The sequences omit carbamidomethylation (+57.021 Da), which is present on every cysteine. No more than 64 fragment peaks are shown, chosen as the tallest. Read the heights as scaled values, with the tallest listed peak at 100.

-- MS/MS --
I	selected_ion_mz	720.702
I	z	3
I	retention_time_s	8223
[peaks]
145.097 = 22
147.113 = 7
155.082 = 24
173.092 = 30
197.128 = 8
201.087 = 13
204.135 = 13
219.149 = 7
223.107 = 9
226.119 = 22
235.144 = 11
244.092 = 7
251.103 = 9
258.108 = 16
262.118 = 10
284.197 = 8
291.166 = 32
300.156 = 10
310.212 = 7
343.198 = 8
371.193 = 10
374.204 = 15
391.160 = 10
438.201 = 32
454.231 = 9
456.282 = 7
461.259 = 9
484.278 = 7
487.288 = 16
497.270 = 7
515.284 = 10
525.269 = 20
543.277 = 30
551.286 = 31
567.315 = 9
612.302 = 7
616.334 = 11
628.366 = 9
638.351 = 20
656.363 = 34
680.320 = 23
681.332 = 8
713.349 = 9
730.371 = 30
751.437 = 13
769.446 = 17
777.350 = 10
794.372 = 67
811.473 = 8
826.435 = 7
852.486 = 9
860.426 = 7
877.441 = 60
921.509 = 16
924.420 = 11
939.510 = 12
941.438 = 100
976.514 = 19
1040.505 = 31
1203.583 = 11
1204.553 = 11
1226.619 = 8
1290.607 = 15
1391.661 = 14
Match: ATAEGLILTSYVFNELM[Oxidation]SGK (prob. 0.99)
Monoisotopic mass: 2159.0820 Da
Share of listed intensity explained: 84%
Cleavages seen: 15 of 19
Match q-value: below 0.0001
Source protein: Probable cytosol aminopeptidase (pepA, Q6MH10)
Position in protein: 128-147
Precursor neutral mass: 2159.084 Da
Order not fixed by the main ion series: A1-T2, A3-L6
Annotation: 147.113 -> y1 | 204.135 -> y2 | 291.166 -> y3 | 438.201 -> y4 | 551.286 -> y5 | 680.320 -> y6 | 794.372 -> y7 | 941.438 -> y8 | 1040.505 -> y9 | 1203.583 -> y10 | 1290.607 -> y11 | 1391.661 -> y12 | 173.092 -> b2 | 543.277 -> b6 | 656.363 -> b7 | 769.446 -> b8 | 374.204 -> y4-64 | 487.288 -> y5-64 | 616.334 -> y6-64 | 730.371 -> y7-64 | 777.350 -> y7-17 | 877.441 -> y8-64 | 924.420 -> y8-17 | 976.514 -> y9-64 | 155.082 -> b2-18 | 226.119 -> b3-18 | 525.269 -> b6-18 | 638.351 -> b7-18 | 751.437 -> b8-18 | 852.486 -> b9-18 | 939.510 -> b10-18 | 145.097 -> a2 | 515.284 -> a6 | 628.366 -> a7 | 201.087 -> AE internal | 223.107 -> SY-28 internal | 244.092 -> NE internal | 251.103 -> SY internal | 258.108 -> AEG internal | 262.118 -> FN internal | 284.197 -> GLI internal | 300.156 -> EGL internal | 371.193 -> AEGL internal | 391.160 -> FNE internal

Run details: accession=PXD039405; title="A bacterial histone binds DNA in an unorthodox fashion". Sample conditions: organism: Bdellovibrio bacteriovorus; material: cells; extract: whole cell extract; method: Q Exactive, HCD, 120 min gradient. Digestion enzyme: trypsin. The technique used to fragment the peptides was HCD.